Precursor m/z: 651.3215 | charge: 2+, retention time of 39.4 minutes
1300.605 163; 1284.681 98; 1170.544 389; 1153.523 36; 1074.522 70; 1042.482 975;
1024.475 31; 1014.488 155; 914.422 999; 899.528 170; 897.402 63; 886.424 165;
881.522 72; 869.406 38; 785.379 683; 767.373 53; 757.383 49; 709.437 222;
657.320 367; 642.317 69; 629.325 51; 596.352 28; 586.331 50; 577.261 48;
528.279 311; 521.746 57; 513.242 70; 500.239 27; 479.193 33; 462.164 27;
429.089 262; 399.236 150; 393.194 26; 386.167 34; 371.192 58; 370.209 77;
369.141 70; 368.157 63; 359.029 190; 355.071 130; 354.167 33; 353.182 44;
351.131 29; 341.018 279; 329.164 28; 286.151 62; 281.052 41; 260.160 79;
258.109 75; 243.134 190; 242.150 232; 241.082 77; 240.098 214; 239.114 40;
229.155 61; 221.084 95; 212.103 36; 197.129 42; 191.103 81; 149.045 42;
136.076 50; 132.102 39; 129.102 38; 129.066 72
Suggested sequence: REIEEQEQQL (high, 99%)
Mods: none
Chemical formula: C53H88N16O22
Monoisotopic mass: 1300.6259 Da
Intensity explained: 68%
Cleavages seen: 8 of 9
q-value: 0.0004
Source protein: Disrupted in schizophrenia 1 protein (DISC1, Q9NRI5)
Position in protein: 488-497
Observed mass: 1300.628 Da
Assignments: y1 (132.102), int. EQ-H2O (240.098), y2-H2O (242.150), y2-NH3 (243.134), int. EQ (258.109), y2 (260.160), b2 (286.151), b5 2+ (329.164), int. QEQ-H2O (368.157), y3-H2O (370.209), y3-NH3 (371.192), int. QEQ (386.167), b6 2+ (393.194), b3 (399.236), y4-NH3 (500.239), b8 2+ (521.746), b4 (528.279), b9-NH3 2+ (577.261), a5 (629.325), parent-H2O 2+ (642.317), b5 (657.320), a6 (757.383), b6-H2O (767.373), b6 (785.379), a7 (886.424), b7-NH3 (897.402), b7 (914.422), a8 (1014.488), b8-H2O (1024.475), b8 (1042.482), b9-NH3 (1153.523), b9 (1170.544)

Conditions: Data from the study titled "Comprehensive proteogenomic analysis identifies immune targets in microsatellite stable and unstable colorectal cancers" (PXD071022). Sample species: Homo sapiens. The sample: material: primary tumor tissue (colon); clinical group: colorectal adenocarcinoma; extract: HLA class I peptides (W6/32 immunoprecipitation). No enzymatic digestion preceded the measurement of these peptides. Source instrument: Orbitrap Ascend.